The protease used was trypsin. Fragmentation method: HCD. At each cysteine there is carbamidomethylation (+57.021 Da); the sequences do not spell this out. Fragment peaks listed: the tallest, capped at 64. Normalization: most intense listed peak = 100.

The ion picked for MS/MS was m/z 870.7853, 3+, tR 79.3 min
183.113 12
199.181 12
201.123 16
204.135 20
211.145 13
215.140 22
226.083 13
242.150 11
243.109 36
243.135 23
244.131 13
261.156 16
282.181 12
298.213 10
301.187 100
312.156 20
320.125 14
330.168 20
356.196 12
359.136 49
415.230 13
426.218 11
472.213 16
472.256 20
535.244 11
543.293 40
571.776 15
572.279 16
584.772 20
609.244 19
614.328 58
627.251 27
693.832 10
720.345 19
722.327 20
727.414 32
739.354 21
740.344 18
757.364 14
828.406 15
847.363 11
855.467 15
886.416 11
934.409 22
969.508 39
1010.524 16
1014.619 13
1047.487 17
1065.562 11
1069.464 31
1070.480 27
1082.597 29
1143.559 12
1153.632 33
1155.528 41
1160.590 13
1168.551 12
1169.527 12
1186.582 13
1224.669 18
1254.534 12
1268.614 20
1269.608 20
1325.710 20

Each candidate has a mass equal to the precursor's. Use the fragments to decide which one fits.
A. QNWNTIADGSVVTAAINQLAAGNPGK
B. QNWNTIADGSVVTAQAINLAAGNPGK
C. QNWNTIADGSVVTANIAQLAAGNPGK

Answer: A, QNWNTIADGSVVTAAINQLAAGNPGK. Matched b and y ions stand at 16 for A, 13 for B and 14 for C.

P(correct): 0.99
Peak annotations: 301.187 -> y3, 614.328 -> y7, 543.293 -> y6, 969.508 -> y10, 243.109 -> b2, 1153.632 -> y12, 727.414 -> y8, 1069.464 -> b10-H2O, 1082.597 -> y11, 627.251 -> b5-NH3, 215.140 -> int TI, 739.354 -> b6-H2O, 472.256 -> y5, 1325.710 -> y14, 204.135 -> y2, 1224.669 -> y13, 740.344 -> b6-NH3, 201.123 -> int VT, 828.406 -> b7, 855.467 -> y9, 757.364 -> b6, 415.230 -> y4, 226.083 -> b2-NH3, 244.131 -> int GSV, 1168.551 -> b11-H2O, 1169.527 -> b11-NH3, 356.196 -> int INQ, 183.113 -> int VT-H2O, 242.150 -> int QL, 1065.562 -> y11-NH3